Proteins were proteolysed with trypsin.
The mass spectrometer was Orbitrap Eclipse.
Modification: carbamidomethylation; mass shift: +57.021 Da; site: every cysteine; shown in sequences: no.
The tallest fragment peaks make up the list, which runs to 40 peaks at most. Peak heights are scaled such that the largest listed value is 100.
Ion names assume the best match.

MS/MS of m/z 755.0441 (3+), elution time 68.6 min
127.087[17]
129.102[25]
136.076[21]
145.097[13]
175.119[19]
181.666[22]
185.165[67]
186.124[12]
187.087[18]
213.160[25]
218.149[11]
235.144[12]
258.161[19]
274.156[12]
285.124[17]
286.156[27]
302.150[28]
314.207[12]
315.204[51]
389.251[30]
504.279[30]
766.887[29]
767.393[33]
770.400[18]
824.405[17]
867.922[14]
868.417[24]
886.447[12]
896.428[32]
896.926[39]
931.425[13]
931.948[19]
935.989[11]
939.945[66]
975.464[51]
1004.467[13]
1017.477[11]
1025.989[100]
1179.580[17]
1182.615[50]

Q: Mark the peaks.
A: y1 (175.119), y3 (389.251), y4 (504.279), y13^2+ (766.887), y14^2+ (824.405), y15^2+ (867.922), y16^2+ (896.428), y17^2+ (939.945), y18^2+ (975.464), y19^2+ (1025.989), b2 (213.160), b3 (314.207), y3-18^2+ (186.124), y17-17^2+ (931.425), y19-17^2+ (1017.477), a2 (185.165), y13^2+ isotope (767.393), y15^2+ isotope (868.417), y16^2+ isotope (896.926)

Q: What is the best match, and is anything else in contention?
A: LVTASGSDQQSLSDRVDDITR, 0.99

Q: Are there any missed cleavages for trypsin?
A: Count: 1. Location: after R15.

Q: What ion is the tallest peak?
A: The ion y19^2+ gives the peak at m/z 1025.989; it corresponds to the last 19 residues (TASGSDQQSLSDRVDDITR), charge 2+.

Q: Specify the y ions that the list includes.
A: y1, y3, y4, y13, y14, y15, y16, y17, y18 and y19.